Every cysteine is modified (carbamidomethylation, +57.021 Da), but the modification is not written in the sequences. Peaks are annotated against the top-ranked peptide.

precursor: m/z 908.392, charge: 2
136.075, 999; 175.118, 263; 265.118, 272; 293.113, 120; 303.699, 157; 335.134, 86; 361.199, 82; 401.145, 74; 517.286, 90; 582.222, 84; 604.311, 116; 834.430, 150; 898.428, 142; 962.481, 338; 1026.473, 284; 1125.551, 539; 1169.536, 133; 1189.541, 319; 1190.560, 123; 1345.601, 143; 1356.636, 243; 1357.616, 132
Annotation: [(175.118, "y1"), (361.199, "y2"), (517.286, "y4"), (604.311, "y5"), (898.428, "y7"), (1026.473, "y8"), (1189.541, "y9"), (293.113, "b2"), (962.481, "y8-CH4SO"), (1125.551, "y9-CH4SO"), (265.118, "a2"), (335.134, "internal NGY"), (136.075, "immonium Y")]
Call: YENGYYQFM(+15.99)SGVWR
How sure: firm, 99%
Mods: oxidation on M9
Calculated monoisotopic mass: 1814.7723 Da
Matched intensity: 75%
Backbone bonds with an ion: 8 of 13
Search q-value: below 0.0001
Neutral mass: 1814.769 Da
Order not fixed by the main ion series: Y1-E2, N3-Y5, F8-M9, G11-V12

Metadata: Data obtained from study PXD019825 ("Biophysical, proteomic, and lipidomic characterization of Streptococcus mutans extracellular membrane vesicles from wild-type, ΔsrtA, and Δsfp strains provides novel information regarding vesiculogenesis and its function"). The material is from Streptococcus mutans serotype C. Sample details: material: cytoplasmic membrane; medium: Terleckyj defined medium; genotype: srtA deletion. Proteolysis was carried out with trypsin. Spectra were acquired on Q Exactive HF.